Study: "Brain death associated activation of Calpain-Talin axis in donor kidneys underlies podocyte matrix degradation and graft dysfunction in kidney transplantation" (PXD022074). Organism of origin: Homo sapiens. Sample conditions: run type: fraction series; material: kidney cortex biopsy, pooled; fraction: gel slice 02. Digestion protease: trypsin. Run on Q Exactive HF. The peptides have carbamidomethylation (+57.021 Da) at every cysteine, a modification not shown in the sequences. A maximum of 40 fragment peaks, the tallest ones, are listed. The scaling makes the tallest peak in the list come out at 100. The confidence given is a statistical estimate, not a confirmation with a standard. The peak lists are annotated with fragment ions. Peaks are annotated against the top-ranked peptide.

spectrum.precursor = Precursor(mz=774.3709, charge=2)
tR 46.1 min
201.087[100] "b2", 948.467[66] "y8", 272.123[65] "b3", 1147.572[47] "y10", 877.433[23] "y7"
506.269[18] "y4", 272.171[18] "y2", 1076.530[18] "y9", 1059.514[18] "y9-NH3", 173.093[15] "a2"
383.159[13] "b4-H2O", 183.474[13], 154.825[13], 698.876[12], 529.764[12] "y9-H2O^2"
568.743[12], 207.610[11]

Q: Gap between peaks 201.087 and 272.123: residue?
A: Gap of 71.036 observed, consistent with residue mass 71.037 for alanine (A).

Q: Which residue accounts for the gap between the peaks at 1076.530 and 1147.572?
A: The distance between the peaks is 71.042, which fits the residue mass of alanine (A), 71.037.

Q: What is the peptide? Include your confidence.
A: AEAEAQAEELSFPR - very strong, 99%

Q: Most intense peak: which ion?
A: At m/z 201.087 the ion is b2, which denotes the first 2 residues (AE), charge 1+.

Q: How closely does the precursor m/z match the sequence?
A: The error is +0.6 ppm relative to the theoretical m/z of 774.3705.

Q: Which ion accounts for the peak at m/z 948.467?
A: Assignment for m/z 948.467: y8, i.e. the last 8 residues (AEELSFPR), charge 1+.